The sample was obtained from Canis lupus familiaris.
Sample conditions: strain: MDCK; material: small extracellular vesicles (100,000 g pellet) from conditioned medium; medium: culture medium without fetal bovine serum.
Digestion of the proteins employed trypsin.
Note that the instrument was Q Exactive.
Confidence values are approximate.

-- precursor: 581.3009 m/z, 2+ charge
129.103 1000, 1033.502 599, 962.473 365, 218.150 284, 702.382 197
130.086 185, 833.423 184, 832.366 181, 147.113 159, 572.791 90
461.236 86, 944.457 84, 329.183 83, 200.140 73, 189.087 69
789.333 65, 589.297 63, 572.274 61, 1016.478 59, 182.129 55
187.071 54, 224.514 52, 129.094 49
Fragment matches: 147.113 is y1+ +K, 218.150 is y2+ +A, 461.236 is y4+ +NE, 589.297 is y5+ +Q, 702.382 is y6+ +L, 833.423 is y7+ +M, 962.473 is y8+ +E, 1033.502 is y9+ +A, 200.140 is b2+ +KA, 329.183 is b3+ +E, 944.457 is b8+, 129.103 is y1-H2O+, 130.086 is y1-NH3+, 572.274 is y5-NH3+, 1016.478 is y9-NH3+, 182.129 is b2-H2O+, 572.791 is precursor-NH3++
Candidate: KAEMLQNEAK (prob. 99%)
Molecular formula: C48H84N14O17S
Calculated mass: 1160.5860 Da
Error: +1.1 ppm
Explained intensity: 89%
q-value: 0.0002
Protein: Laminin subunit beta-1 (LAMB1, A0A8C0PGS7)
Protein positions: 1859-1868